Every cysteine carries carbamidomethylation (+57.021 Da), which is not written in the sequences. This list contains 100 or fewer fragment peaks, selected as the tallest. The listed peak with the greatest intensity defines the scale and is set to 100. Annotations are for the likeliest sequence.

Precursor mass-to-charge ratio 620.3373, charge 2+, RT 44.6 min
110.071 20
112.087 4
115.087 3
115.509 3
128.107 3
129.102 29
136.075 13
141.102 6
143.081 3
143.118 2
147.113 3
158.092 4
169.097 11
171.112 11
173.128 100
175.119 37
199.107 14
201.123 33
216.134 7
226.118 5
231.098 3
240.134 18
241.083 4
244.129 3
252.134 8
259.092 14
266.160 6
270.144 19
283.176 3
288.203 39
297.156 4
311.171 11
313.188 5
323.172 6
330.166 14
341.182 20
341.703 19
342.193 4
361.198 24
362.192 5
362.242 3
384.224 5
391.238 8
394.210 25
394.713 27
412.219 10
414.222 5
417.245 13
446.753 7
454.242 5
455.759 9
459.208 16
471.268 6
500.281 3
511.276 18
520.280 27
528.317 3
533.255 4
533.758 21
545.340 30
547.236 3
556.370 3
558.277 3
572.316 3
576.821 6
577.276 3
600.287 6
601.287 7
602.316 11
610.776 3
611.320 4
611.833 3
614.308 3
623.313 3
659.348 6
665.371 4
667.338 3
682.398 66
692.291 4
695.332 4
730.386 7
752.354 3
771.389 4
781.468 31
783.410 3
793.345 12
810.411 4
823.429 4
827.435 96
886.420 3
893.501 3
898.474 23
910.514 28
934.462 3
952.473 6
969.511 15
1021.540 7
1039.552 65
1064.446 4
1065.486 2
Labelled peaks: 175.119: y1+, 288.203: y2+, 417.245: y3+, 545.340: y4+, 682.398: y5+, 341.703: y5++, 781.468: y6+, 391.238: y6++, 910.514: y7+, 455.759: y7++, 1039.552: y8+, 520.280: y8++, 576.821: y9++, 201.123: b2+, 330.166: b3+, 459.208: b4+, 558.277: b5+, 695.332: b6+, 823.429: b7+, 412.219: b7++, 952.473: b8+, 158.092: y1-NH3+, 528.317: y4-NH3+, 665.371: y5-NH3+, 446.753: y7-H2O++, 1021.540: y8-H2O+, 511.276: y8-H2O++, 934.462: b8-H2O+, 173.128: a2+, 667.338: a6+, 231.098: int. EE-CO, 241.083: int. EE-H2O, 259.092: int. EE, 266.160: int. HK, 110.071: imm. H, 112.087: imm. R-NH3
Call: SIEEVHKEIR
Probability: 99%
Modified residues: none; Theoretical neutral mass: 1238.6619 Da; Mass error: -1.5 ppm; Protein match: Thymidylate kinase (Dtymk, P97930); Organism: Mus musculus; Observed mass: 1238.660 Da; Order not shown by the fragments: none

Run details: The sample analysed here came from Mus musculus. Proteolysis was carried out with trypsin. Fragmentation by HCD; spectra measured on Orbitrap Exploris 480.